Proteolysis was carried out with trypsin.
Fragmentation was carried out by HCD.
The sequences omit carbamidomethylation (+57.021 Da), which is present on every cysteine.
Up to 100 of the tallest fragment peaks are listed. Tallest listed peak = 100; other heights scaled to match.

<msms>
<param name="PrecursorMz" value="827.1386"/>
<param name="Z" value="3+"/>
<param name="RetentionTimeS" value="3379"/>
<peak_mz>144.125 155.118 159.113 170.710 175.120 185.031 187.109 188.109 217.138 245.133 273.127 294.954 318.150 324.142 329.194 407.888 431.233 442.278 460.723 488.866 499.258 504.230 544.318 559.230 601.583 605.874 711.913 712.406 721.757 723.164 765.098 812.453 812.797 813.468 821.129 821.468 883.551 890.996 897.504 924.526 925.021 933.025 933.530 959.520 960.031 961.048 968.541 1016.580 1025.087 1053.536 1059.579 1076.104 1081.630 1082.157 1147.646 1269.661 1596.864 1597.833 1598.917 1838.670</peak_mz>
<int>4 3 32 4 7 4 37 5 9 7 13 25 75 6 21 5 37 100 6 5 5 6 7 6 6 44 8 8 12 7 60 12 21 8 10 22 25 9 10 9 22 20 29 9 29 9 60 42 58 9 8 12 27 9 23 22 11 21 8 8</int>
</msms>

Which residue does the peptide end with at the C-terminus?
Arginine, symbol R.

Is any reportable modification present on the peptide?
No, nothing to report.

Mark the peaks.
159.11  a2
175.12  y1
187.11  b2
217.14  internal MI-CO
245.13  internal MI
318.15  b3
329.19  y3
431.23  b4
442.28  y8^2+
544.32  b5
605.87  y11^2+
711.91  y13^2+
765.10  y21^3+
821.13  precursor-H2O^3+
821.47  precursor-NH3^3+
883.55  y8
897.50  y16^2+
933.03  y17^2+
933.53  y17^2+ isotope
960.03  y18-NH3^2+
968.54  y18^2+
1016.58  y19-NH3^2+
1025.09  y19^2+
1076.10  b20^2+
1081.63  y20^2+
1269.66  b12
1596.86  b15

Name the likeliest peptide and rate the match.
SVMIIAATNRPDVLDTALLRPGR
Confidence: high